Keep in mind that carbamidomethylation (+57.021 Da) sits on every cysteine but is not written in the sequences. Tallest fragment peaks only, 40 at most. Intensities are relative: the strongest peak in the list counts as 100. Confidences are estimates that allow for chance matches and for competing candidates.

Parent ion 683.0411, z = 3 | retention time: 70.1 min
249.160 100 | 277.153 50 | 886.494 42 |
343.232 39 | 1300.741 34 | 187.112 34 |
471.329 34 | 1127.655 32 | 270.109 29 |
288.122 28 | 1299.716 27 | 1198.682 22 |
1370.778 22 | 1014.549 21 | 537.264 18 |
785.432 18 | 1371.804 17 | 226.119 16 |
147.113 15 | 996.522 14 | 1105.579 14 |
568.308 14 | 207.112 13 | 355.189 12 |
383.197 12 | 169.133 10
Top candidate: LYADTIATALQTAQDKPVK
Probability: 0.99
Modified residues: none | Calculated monoisotopic mass: 2046.0997 Da | Bonds covered: 10 of 18 | Source protein: Acyltransferase 3 domain-containing protein (SP_2057, A0A0H2URY7) | Protein positions: 585-603 | Precursor neutral mass: 2046.101 Da | Order taken from the database: L1-Y2, A3-I6, T12-D15, P17-V18
Fragment assignments: 147.113 y1 | 343.232 y3 | 471.329 y4 | 886.494 y8 | 1014.549 y9 | 1127.655 y10 | 1198.682 y11 | 1299.716 y12 | 1370.778 y13 | 277.153 b2 | 249.160 a2

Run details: Sample organism: Streptococcus pneumoniae TIGR4. Proteins were subjected to digestion with trypsin. Which instrument? Q Exactive HF.